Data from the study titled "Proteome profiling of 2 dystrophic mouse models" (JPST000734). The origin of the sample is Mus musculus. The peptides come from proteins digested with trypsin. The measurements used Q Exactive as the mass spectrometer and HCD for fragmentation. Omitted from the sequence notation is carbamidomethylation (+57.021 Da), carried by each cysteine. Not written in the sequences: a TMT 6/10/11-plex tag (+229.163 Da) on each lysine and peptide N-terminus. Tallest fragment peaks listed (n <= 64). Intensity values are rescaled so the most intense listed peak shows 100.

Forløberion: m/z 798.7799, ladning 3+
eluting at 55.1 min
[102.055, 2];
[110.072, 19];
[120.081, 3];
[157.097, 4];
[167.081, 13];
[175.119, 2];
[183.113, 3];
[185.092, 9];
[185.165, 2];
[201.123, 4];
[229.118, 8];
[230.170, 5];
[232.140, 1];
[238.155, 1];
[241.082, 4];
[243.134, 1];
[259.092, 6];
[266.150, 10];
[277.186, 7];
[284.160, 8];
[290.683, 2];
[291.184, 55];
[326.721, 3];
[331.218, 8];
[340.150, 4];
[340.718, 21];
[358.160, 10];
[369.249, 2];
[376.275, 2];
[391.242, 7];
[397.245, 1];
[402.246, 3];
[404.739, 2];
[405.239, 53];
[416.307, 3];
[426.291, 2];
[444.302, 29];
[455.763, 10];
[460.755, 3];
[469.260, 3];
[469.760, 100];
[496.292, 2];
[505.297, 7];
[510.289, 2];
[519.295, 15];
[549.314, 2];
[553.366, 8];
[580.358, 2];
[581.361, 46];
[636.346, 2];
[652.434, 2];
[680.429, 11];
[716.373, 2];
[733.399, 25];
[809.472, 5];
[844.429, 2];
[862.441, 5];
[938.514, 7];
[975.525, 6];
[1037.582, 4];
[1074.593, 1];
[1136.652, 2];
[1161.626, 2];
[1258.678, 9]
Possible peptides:
1. TLHVEEVVPSVIEPSFGLGR (secure, 99%)
Calculated monoisotopic mass: 2393.3158 Da; Bonds covered: 18 of 19; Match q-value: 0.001; Organism: Mus musculus; Order taken from the database: G17-L18
Interpreted peaks:
[102.055, 2] <imm(E)>;
[110.072, 19] <imm(H)>;
[120.081, 3] <imm(F)>;
[157.097, 4] <int PS-CO>;
[167.081, 13] <int PS-H2O>;
[175.119, 2] <y1>;
[183.113, 3] <n/a>;
[185.092, 9] <int PS>;
[185.165, 2] <n/a>;
[201.123, 4] <int VE-CO>;
[229.118, 8] <int VE>;
[230.170, 5] <intact tag>;
[232.140, 1] <y2>;
[238.155, 1] <n/a>;
[241.082, 4] <int EE-H2O>;
[243.134, 1] <int IE>;
[259.092, 6] <int EE>;
[266.150, 10] <int VPS-H2O>;
[277.186, 7] <n/a>;
[284.160, 8] <int VPS>;
[290.683, 2] <n/a>;
[291.184, 55] <b3++>;
[326.721, 3] <n/a>;
[331.218, 8] <b1>;
[340.150, 4] <int VEE-H2O>;
[340.718, 21] <b4++>;
[358.160, 10] <int VEE>;
[369.249, 2] <n/a>;
[376.275, 2] <n/a>;
[391.242, 7] <n/a>;
[397.245, 1] <int PSVI>;
[402.246, 3] <y4>;
[404.739, 2] <n/a>;
[405.239, 53] <b5++>;
[416.307, 3] <a2>;
[426.291, 2] <b2-H2O>;
[444.302, 29] <b2>;
[455.763, 10] <n/a>;
[460.755, 3] <b6-H2O++>;
[469.260, 3] <n/a>;
[469.760, 100] <b6++>;
[496.292, 2] <n/a>;
[505.297, 7] <n/a>;
[510.289, 2] <b7-H2O++>;
[519.295, 15] <b7++>;
[549.314, 2] <y5>;
[553.366, 8] <a3>;
[580.358, 2] <n/a>;
[581.361, 46] <b3>;
[636.346, 2] <y6>;
[652.434, 2] <a4>;
[680.429, 11] <b4>;
[716.373, 2] <y7-NH3>;
[733.399, 25] <y7>;
[809.472, 5] <b5>;
[844.429, 2] <y8-H2O>;
[862.441, 5] <y8>;
[938.514, 7] <b6>;
[975.525, 6] <y9>;
[1037.582, 4] <b7>;
[1074.593, 1] <y10>;
[1136.652, 2] <b8>;
[1161.626, 2] <y11>;
[1258.678, 9] <y12>